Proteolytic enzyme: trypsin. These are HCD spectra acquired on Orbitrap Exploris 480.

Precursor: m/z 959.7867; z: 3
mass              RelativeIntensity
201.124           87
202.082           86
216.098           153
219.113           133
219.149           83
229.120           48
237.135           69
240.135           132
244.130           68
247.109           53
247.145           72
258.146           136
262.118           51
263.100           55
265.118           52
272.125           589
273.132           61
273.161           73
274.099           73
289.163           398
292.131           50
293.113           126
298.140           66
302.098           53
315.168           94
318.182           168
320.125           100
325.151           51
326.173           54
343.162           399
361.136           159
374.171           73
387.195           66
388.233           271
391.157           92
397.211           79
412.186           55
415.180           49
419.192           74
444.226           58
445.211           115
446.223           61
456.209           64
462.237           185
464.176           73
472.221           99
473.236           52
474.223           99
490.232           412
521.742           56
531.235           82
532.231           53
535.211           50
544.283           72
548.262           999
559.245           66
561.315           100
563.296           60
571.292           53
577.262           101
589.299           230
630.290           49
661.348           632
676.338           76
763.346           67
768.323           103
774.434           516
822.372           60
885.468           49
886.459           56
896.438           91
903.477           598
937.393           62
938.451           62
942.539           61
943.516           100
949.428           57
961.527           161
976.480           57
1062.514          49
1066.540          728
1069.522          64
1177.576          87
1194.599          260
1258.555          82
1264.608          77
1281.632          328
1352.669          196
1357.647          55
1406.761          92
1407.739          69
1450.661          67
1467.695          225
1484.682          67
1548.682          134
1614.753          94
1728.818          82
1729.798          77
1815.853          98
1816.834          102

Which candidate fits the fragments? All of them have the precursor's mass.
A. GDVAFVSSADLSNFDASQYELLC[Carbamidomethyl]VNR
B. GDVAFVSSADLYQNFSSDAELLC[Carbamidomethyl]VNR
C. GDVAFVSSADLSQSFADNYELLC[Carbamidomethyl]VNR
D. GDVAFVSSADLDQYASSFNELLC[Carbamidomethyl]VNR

Option A, GDVAFVSSADLSNFDASQYELLC[Carbamidomethyl]VNR.

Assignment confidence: 99%
Fragment ions: 201.124: internal-LS, 202.082: internal-SN, 216.098: internal-SQ, 219.113: internal-AF, 219.149: internal-FV-28, 229.120: internal-DL, 244.130: a3, 247.145: internal-FV, 262.118: internal-NF, 265.118: internal-YE-28, 272.125: b3, 289.163: y2, 292.131: internal-QY, 293.113: internal-YE, 315.168: a4, 318.182: internal-VAF, 325.151: b4-18, 343.162: b4, 361.136: internal-SSAD, 388.233: y3, 462.237: a5, 464.176: internal-SNFD, 472.221: b5-18, 490.232: b5, 531.235: y4-17, 548.262: y4, 571.292: b6-18, 589.299: b6, 661.348: y5, 676.338: b7, 774.434: y6, 885.468: y7-18, 903.477: y7, 949.428: b10, 1062.514: b11, 1066.540: y8, 1177.576: y9-17, 1194.599: y9, 1264.608: y10-17, 1281.632: y10, 1352.669: y11, 1450.661: y12-17, 1467.695: y12, 1614.753: y13, 1728.818: y14, 1815.853: y15